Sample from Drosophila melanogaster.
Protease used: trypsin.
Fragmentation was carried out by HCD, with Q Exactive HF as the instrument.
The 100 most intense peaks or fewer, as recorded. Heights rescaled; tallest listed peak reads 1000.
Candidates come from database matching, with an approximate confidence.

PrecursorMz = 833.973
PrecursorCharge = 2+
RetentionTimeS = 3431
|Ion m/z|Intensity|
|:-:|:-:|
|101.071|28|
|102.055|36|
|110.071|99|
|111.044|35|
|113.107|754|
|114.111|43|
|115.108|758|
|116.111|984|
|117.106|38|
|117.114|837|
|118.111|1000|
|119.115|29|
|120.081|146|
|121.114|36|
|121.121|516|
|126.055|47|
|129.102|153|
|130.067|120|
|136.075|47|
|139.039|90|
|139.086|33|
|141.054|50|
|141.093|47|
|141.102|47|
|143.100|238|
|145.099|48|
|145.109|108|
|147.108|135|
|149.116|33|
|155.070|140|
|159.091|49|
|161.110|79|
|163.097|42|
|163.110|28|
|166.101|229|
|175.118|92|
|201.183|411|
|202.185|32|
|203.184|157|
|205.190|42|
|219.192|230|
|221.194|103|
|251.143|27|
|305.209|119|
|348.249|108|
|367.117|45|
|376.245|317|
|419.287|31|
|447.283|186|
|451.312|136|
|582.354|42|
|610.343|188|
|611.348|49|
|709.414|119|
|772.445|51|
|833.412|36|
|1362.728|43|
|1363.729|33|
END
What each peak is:
y1	451.312
y4	772.445
b1	376.245
b2	447.283
b3	610.343
b4	709.414
a1	348.249
a2	419.287
a3	582.354
immonium Y	136.075
immonium W	159.091
whole tag	305.209
reporter	113.107
reporter	114.111
reporter	115.108
reporter	116.111
reporter	117.106
reporter	117.114
reporter	118.111
reporter	119.115
reporter	121.114
reporter	121.121
b3+i	611.348
Peptide call: (itraq8)-AAYVWSSFK(itraq8) (0.99)
PTMs: an iTRAQ 8-plex tag on the N-terminus and an iTRAQ 8-plex tag on K9 | Calculated mass: 1665.9340 Da | Matched intensity: 66% | Bond coverage: 6 of 8 | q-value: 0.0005 | Precursor neutral mass: 1665.931 Da